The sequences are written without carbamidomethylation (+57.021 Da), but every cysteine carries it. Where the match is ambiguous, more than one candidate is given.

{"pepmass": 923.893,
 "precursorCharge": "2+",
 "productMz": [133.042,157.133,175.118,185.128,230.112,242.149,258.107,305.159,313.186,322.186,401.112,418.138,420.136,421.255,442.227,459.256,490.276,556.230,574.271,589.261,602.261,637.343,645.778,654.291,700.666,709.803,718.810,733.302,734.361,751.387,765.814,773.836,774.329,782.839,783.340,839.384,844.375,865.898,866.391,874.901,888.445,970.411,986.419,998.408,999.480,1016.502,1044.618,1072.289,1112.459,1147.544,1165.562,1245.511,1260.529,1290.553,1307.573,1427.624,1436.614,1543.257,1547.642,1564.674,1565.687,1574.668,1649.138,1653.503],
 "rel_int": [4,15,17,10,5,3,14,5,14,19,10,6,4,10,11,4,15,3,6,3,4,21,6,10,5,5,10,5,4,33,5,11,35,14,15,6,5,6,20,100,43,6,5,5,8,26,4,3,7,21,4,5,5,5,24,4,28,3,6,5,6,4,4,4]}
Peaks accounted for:
874.901,precursor-H3PO4(2+)
888.445,y7-H3PO4
751.387,y6-H3PO4
1436.614,y11-H3PO4
1016.502,y8-H3PO4
1307.573,y10-H3PO4
637.343,y5-H3PO4
1147.544,y9-H3PO4
322.186,y2
175.118,y1
490.276,y4-H3PO4
157.133,a2
783.340,y12-H3PO4(2+) isotope
313.186,b3
782.839,y12-H3PO4(2+)
258.107,QE internal
442.227,b4
654.291,y10-H3PO4(2+)
185.128,b2
421.255,y3
718.810,y11-H3PO4(2+)
1112.459,b9
970.411,a8
418.138,QEC internal
1565.687,y12-H3PO4 isotope
839.384,y13-H3PO4(2+)
574.271,y9-H3PO4(2+)
305.159,y2-NH3
1245.511,y9
733.302,b6
998.408,b8
986.419,y7
230.112,QE-CO internal
1564.674,y12-H3PO4
420.136,CMQ internal
133.042,Imm-C(cam)
1574.668,b13-H3PO4
1427.624,b12-H3PO4
602.261,b5
242.149,LQ internal
Candidate peptides: {"ALQECMQHNFS(+79.97)VFR": 0.99}
Modifications: phosphorylation on S11; Chemical formula: C76H116N23O25PS2; Bond coverage: 11 of 13; Precursor neutral mass: 1845.771 Da

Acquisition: The study's record names Escherichia coli and Homo sapiens. Recorded for this sample: material: purified recombinant PKA catalytic subunit; genotype: PKAc W196G; method: nano-LC C18, Orbitrap Fusion, HCD DDA.